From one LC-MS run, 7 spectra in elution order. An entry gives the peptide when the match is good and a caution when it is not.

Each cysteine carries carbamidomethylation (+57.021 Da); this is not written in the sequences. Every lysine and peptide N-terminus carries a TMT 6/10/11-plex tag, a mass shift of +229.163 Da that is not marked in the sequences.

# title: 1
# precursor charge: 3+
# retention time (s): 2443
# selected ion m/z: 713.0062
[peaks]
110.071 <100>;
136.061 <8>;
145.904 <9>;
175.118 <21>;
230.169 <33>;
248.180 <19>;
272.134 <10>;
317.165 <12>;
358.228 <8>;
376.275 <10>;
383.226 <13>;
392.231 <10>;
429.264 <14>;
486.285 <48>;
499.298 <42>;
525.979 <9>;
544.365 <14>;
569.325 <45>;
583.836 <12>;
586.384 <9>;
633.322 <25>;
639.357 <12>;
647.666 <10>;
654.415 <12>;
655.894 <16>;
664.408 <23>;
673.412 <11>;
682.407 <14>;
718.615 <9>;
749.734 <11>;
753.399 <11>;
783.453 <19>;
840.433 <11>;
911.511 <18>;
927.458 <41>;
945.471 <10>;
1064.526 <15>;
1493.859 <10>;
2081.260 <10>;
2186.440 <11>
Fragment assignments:
m/z 110.071: Imm-H
m/z 175.118: y1
m/z 230.169: whole tag
m/z 272.134: y2-NH3
m/z 358.228: b2
m/z 429.264: b3
m/z 486.285: b4
m/z 499.298: y4
m/z 569.325: b5-CH4SO
m/z 633.322: b5
m/z 639.357: y6-H3PO4
m/z 682.407: b6-CH4SO
m/z 753.399: y7-H3PO4
m/z 783.453: b7-CH4SO
m/z 840.433: y8-H3PO4
m/z 911.511: b8-CH4SO
m/z 927.458: y9-H3PO4
m/z 1064.526: y10-H3PO4
Rank 1: AGAGM[+15.9949]ITQHSSNAS[+79.9663]PINR, 0.99
Protein: SAFB-like transcription modulator (SLTM, Q9NWH9); Species: Homo sapiens

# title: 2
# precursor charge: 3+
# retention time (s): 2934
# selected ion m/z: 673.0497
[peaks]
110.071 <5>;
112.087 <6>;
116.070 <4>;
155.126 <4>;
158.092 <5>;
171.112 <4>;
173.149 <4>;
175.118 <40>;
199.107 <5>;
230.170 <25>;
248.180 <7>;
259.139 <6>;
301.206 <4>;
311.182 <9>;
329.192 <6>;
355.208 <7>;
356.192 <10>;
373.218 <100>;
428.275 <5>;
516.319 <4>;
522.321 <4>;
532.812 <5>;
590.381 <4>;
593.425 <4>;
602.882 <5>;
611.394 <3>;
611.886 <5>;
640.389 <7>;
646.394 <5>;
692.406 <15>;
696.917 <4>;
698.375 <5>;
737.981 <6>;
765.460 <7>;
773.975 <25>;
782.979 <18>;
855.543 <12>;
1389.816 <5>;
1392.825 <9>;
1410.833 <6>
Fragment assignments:
m/z 112.087: Imm-R-NH3
m/z 158.092: y1-NH3
m/z 171.112: int. PT-CO
m/z 175.118: y1
m/z 199.107: int. PT
m/z 230.170: whole tag
m/z 259.139: y2-NH3
m/z 301.206: b1
m/z 355.208: y3-H2O
m/z 356.192: y3-NH3
m/z 373.218: y3
m/z 428.275: b4-H3PO4^2+
m/z 532.812: y9^2+
m/z 611.394: b7-H3PO4^2+
m/z 640.389: prec-H3PO4^3+
m/z 692.406: int. PLRPLD
m/z 698.375: y6
m/z 773.975: b10-H3PO4^2+
m/z 855.543: b4-H3PO4
Rank 1: ANKT[+79.9663]PLRPLDPTR, 0.99
Protein: Eukaryotic translation initiation factor 4 gamma 1 (EIF4G1, Q04637); Species: Homo sapiens

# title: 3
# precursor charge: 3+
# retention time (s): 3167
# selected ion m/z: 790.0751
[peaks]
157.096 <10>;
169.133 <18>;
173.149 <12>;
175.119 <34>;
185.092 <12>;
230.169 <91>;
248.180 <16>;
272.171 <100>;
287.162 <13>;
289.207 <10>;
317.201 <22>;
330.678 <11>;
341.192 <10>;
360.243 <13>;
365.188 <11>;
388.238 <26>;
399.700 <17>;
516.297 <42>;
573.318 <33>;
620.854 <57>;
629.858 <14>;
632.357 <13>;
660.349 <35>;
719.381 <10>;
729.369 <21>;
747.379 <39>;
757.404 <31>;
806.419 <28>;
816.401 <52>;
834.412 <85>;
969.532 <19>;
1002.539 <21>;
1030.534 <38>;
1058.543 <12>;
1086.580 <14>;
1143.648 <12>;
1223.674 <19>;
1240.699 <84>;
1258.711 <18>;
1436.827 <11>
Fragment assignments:
m/z 157.096: int. SP-CO
m/z 175.119: y1
m/z 185.092: int. SP
m/z 230.169: whole tag
m/z 272.171: y2
m/z 289.207: a1
m/z 317.201: b1
m/z 341.192: y3-H3PO4
m/z 360.243: a2
m/z 388.238: b2
m/z 516.297: b3
m/z 573.318: b4
m/z 620.854: y9-H3PO4^2+
m/z 632.357: a5
m/z 660.349: b5
m/z 719.381: y10^2+
m/z 729.369: b6-H2O
m/z 747.379: b6
m/z 806.419: a7
m/z 816.401: b7-H2O
m/z 834.412: b7
m/z 1002.539: a9
m/z 1030.534: b9
m/z 1143.648: y8-H3PO4
m/z 1240.699: y9-H3PO4
m/z 1436.827: y11-H3PO4
Rank 1: SAQGSSSPVPSMVQKS[+79.9663]PR, 0.98
Protein: Nuclear pore complex protein Nup214 (NUP214, P35658); Species: Homo sapiens

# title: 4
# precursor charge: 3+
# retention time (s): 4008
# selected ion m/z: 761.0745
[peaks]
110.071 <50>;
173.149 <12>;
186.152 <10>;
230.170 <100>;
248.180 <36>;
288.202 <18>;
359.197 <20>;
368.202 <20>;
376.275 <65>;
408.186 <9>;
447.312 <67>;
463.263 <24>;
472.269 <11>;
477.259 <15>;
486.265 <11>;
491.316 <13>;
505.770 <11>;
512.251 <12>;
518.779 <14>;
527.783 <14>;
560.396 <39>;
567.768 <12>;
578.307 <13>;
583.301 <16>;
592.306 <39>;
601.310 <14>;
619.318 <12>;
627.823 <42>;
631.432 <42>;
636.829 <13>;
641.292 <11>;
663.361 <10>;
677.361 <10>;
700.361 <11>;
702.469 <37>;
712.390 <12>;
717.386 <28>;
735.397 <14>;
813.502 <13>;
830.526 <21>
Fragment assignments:
m/z 110.071: Imm-H
m/z 230.170: whole tag
m/z 359.197: b4-H2O^2+
m/z 368.202: b4^2+
m/z 376.275: y1
m/z 447.312: y2
m/z 477.259: b6-H2O^2+
m/z 486.265: b6^2+
m/z 527.783: b7-H3PO4^2+
m/z 560.396: y3
m/z 567.768: b7-H2O^2+
m/z 592.306: b8-H3PO4^2+
m/z 627.823: b9-H3PO4^2+
m/z 631.432: y4
m/z 641.292: b8^2+
m/z 677.361: b10-H3PO4^2+
m/z 702.469: y5
m/z 717.386: b4-H2O
m/z 735.397: b4
m/z 813.502: y6-NH3
m/z 830.526: y6
Rank 1: FRSDVHT[+79.9663]EAVQAALAK, 0.50 or FRS[+79.9663]DVHTEAVQAALAK, 0.50
Protein: Disco-interacting protein 2 homolog A (DIP2A, Q14689); Species: Homo sapiens

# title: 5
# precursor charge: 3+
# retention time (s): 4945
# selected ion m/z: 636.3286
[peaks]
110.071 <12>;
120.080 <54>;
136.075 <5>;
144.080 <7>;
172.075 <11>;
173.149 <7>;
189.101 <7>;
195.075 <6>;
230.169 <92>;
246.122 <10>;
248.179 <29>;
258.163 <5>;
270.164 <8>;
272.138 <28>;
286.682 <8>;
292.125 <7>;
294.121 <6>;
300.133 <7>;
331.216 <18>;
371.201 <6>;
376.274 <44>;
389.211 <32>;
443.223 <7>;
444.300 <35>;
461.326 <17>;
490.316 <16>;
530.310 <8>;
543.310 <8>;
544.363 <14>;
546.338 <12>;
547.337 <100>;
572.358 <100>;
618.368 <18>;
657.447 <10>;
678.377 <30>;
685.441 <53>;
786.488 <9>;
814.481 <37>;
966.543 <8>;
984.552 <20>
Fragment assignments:
m/z 120.080: Imm-F
m/z 230.169: whole tag
m/z 331.216: b1
m/z 376.274: y1
m/z 444.300: b2
m/z 490.316: y2
m/z 530.310: y3-NH3
m/z 544.363: a3
m/z 547.337: y3
m/z 572.358: b3
m/z 657.447: a4
m/z 678.377: y4
m/z 685.441: b4
m/z 786.488: a5
m/z 814.481: b5
m/z 984.552: b7-H3PO4
Rank 1: TLQLETS[+79.9663]FMGNK, 0.65 or TLQLET[+79.9663]SFMGNK, 0.35
Protein: Rapamycin-insensitive companion of mTOR (RICTOR, Q6R327); Species: Homo sapiens

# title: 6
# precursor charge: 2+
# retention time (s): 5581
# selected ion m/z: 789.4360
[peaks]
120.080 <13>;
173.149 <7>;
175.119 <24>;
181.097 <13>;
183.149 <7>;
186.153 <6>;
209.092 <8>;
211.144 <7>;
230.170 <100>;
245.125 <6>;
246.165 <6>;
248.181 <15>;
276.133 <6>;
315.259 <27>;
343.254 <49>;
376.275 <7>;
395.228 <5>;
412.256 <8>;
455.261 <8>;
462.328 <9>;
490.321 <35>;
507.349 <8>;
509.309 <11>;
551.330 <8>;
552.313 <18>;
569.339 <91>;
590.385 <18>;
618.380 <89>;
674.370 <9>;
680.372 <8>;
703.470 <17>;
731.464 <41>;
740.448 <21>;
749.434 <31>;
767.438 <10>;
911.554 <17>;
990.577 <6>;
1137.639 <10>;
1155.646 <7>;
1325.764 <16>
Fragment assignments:
m/z 120.080: Imm-F
m/z 175.119: y1
m/z 183.149: int. LP-CO
m/z 211.144: int. LP
m/z 230.170: whole tag
m/z 245.125: y2-NH3
m/z 276.133: int. FQ
m/z 315.259: a1
m/z 343.254: b1
m/z 395.228: int. PPLS
m/z 455.261: y4-NH3
m/z 462.328: a2
m/z 490.321: b2
m/z 551.330: y5-H2O
m/z 552.313: y5-NH3
m/z 569.339: y5
m/z 590.385: a3
m/z 618.380: b3
m/z 703.470: a4
m/z 731.464: b4
m/z 740.448: prec-H3PO4^2+
m/z 749.434: y7-H3PO4
m/z 911.554: b6-H3PO4
m/z 990.577: y9-H3PO4
m/z 1137.639: y10-H3PO4
Rank 1: LFQLPT[+79.9663]PPLSR, 0.99
Protein: Choline/ethanolaminephosphotransferase 1 (CEPT1, Q9Y6K0); Species: Homo sapiens

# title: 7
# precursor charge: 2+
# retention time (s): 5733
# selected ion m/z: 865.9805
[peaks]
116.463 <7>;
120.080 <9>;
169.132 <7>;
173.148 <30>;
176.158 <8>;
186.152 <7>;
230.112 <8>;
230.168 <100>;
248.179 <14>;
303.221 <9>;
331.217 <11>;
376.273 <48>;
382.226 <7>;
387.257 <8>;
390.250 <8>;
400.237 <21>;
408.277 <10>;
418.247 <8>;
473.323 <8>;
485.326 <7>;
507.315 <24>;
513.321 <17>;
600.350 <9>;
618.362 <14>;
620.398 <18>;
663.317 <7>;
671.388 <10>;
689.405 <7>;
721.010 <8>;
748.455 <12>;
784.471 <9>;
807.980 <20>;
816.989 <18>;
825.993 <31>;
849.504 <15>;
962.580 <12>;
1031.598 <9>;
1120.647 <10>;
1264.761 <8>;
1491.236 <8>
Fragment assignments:
m/z 230.112: int. TQ
m/z 230.168: whole tag
m/z 303.221: a1
m/z 331.217: b1
m/z 376.273: y1
m/z 400.237: b2-H3PO4
m/z 507.315: y2
m/z 513.321: b3-H3PO4
m/z 600.350: b4-H3PO4
m/z 620.398: y3
m/z 671.388: b5-H3PO4
m/z 748.455: y4
m/z 784.471: b6-H3PO4
m/z 816.989: prec-H3PO4^2+
m/z 849.504: y5
m/z 962.580: y6
m/z 1120.647: y8
Rank 1: TS[+79.9663]LSALTQLMK, 0.80 or TSLS[+79.9663]ALTQLMK, 0.20
Protein: Syntaxin-binding protein 3 (STXBP3, O00186); Species: Homo sapiens

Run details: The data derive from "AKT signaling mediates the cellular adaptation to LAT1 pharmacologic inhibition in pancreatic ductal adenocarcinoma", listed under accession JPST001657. The sample was prepared from Homo sapiens. Proteins were subjected to digestion with trypsin. Instrument used: Q Exactive.